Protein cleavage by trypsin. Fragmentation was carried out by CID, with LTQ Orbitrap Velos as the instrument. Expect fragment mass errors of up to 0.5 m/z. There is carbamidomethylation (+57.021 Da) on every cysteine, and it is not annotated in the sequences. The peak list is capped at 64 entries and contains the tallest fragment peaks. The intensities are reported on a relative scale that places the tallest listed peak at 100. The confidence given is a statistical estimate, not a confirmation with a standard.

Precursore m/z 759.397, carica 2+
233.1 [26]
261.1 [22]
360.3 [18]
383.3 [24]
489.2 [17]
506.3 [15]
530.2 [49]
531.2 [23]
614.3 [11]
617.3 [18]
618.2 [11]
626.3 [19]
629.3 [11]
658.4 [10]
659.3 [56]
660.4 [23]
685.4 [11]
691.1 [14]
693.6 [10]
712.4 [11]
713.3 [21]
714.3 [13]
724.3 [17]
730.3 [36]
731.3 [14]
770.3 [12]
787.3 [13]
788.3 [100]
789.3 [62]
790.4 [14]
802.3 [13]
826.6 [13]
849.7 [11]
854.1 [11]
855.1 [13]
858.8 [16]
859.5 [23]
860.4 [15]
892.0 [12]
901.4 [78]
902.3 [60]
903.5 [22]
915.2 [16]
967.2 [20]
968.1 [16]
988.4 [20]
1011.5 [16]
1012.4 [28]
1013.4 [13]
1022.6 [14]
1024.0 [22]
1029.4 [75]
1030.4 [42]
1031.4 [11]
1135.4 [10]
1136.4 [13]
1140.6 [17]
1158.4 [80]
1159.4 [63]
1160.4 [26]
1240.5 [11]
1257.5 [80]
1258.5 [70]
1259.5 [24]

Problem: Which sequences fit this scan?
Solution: LFVEQLEEFMTK(+4), firm, 99%

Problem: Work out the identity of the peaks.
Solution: 233.1: a_2+, 261.1: b_2+, 360.3: b_3+, 383.3: y_3+, 489.2: b_4+, 530.2: y_4+, 531.2: y_4+ isotope, 617.3: b_5+, 629.3: y_10++, 659.3: y_5+, 660.4: y_5+ isotope, 712.4: b_6-H2O+, 713.3: b_6-NH3+, 714.3: b_6-NH3+ isotope, 730.3: b_6+, 731.3: b_6+ isotope, 770.3: y_6-H2O+, 788.3: y_6+, 789.3: y_6+ isotope, 859.5: b_7+, 860.4: b_7+ isotope, 901.4: y_7+, 988.4: b_8+, 1011.5: y_8-H2O+, 1012.4: y_8-NH3+, 1013.4: y_8-NH3+ isotope, 1029.4: y_8+, 1030.4: y_8+ isotope, 1135.4: b_9+, 1158.4: y_9+, 1159.4: y_9+ isotope, 1240.5: y_10-NH3+, 1257.5: y_10+, 1258.5: y_10+ isotope

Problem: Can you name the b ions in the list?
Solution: b2, b3, b4, b5, b6, b7, b8 and b9.

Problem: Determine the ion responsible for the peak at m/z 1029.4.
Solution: The ion y_8+ gives the peak at m/z 1029.4; it corresponds to the last 8 residues (QLEEFMTK), charge 1+.

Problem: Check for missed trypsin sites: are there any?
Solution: Missed cleavages: none.

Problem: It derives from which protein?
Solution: Conserved oligomeric Golgi complex subunit 3 (COG3, Q96JB2), residues 707 to 718.